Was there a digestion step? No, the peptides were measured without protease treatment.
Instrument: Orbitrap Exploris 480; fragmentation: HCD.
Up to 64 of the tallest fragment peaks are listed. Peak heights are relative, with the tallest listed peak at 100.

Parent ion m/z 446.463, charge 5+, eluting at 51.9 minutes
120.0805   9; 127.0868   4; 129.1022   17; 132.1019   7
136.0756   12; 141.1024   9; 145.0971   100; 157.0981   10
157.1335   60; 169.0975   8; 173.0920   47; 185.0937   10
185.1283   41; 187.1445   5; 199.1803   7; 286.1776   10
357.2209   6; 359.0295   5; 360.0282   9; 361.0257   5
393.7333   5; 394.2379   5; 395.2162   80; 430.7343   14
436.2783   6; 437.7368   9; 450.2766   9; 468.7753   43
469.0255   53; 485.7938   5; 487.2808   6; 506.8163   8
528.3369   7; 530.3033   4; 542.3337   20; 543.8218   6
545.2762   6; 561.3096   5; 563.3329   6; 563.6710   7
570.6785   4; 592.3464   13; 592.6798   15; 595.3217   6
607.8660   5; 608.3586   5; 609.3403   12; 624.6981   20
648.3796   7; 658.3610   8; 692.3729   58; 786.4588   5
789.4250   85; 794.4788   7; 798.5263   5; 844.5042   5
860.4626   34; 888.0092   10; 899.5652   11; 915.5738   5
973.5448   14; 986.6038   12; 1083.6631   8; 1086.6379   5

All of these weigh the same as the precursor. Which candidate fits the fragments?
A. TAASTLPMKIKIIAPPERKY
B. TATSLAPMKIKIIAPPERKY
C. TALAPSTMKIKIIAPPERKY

Candidate C. Matched ions (b and y): 12 for A, 12 for B and 19 for C.

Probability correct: 99%
Labelled peaks:
mz,ion
136.0756,imm. Y
141.1024,AP-CO internal
145.0971,a2
157.0981,PS-CO internal
157.1335,AL-CO internal
169.0975,AP internal
173.0920,b2
185.0937,PS internal
185.1283,AL internal
286.1776,b3
395.2162,y6^2
430.7343,y7^2
487.2808,y8^2
543.8218,y9^2
545.2762,PSTMK internal
563.3329,y14^3
563.6710,y14^3 isotope
592.3464,y15^3
592.6798,y15^3 isotope
595.3217,y4
607.8660,y10^2
624.6981,y16^3
648.3796,y17^3
658.3610,PSTMKI internal
692.3729,y5
789.4250,y6
844.5042,y14^2
860.4626,y7
888.0092,y15^2
973.5448,y8
1086.6379,y9